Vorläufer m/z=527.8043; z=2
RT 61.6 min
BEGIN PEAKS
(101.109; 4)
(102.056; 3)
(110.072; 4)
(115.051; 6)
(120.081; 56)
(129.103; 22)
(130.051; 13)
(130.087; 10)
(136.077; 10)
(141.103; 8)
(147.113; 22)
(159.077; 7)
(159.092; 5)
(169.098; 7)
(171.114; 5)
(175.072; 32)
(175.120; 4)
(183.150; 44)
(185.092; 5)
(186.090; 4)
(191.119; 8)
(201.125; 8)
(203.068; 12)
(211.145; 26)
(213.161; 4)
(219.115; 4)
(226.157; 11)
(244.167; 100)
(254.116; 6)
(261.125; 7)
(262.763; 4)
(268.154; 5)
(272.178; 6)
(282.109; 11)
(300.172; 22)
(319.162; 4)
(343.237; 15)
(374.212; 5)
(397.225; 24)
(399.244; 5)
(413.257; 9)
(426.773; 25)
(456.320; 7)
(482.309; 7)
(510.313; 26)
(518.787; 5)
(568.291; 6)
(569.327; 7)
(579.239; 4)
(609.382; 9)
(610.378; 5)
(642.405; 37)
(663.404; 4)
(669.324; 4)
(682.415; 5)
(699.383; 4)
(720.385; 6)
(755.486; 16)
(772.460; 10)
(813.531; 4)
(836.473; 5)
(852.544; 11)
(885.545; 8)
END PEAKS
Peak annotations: 147.113 -> y1, 244.167 -> y2, 343.237 -> y3, 456.320 -> y4, 642.405 -> y5, 755.486 -> y6, 852.544 -> y7, 426.773 -> y7++, 203.068 -> b2, 129.103 -> y1-H2O, 130.087 -> y1-NH3, 226.157 -> y2-H2O, 282.109 -> b3-H2O, 175.072 -> a2, 397.225 -> int. PLW, 399.244 -> int. WIV, 413.257 -> int. LWI, 510.313 -> int. PLWI, 609.382 -> int. PLWIV, 101.109 -> Imm-K, 159.092 -> Imm-W
Peptide call: DSPLWIVPK (very high)
Modified residues: none
Elemental formula: C51H79N11O13
Calculated monoisotopic mass: 1053.5859 Da
Share of listed intensity explained: 53%
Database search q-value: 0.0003
From protein: N-acyl-phosphatidylethanolamine-hydrolyzing phospholipase D, mitochondrial (FMP30, Q02883)
Position in protein: 283-291

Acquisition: Sample: Saccharomyces cerevisiae. Experimental condition: material: mitochondria; genotype: fmp40 deletion; method: Orbitrap Exploris 480, DDA positive mode. The proteins underwent trypsin digestion. The technique used to fragment the peptides was HCD.